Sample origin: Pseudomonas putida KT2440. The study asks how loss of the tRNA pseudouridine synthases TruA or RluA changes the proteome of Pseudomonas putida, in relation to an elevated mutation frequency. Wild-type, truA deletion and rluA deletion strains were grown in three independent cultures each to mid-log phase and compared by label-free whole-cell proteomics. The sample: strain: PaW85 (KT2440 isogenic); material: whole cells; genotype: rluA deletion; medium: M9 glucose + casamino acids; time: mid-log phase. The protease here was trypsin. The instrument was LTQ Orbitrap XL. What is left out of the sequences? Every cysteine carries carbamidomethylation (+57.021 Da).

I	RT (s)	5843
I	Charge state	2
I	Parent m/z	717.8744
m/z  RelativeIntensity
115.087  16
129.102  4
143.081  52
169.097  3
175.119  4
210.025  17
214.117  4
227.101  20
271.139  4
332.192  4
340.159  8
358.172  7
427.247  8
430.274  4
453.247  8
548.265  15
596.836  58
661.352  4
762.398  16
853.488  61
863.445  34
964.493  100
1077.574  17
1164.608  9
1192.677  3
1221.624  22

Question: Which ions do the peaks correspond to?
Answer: 332.19 is y3 +ANK, 548.27 is y5 +TD, 661.35 is y6 +L, 762.40 is y7 +T, 863.45 is y8 +T, 964.49 is y9 +T, 1077.57 is y10 +I, 1164.61 is y11 +S, 1221.62 is y12 +G, 143.08 is b2 +AA, 214.12 is b3 +A, 271.14 is b4 +G, 358.17 is b5 +S, 129.10 is y1-H2O, 340.16 is b5-H2O, 453.25 is b6-H2O, 115.09 is a2

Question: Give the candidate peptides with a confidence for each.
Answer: AAAGSITTTLTDANK
Confidence: 0.99

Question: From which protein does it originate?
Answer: Flagellar hook-associated protein 1 (flgK, Q88ES2), residues 422 to 436.

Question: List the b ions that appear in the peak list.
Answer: b2, b3, b4 and b5.

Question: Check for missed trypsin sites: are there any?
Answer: The peptide contains none.

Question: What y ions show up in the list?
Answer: y3, y5, y6, y7, y8, y9, y10, y11 and y12.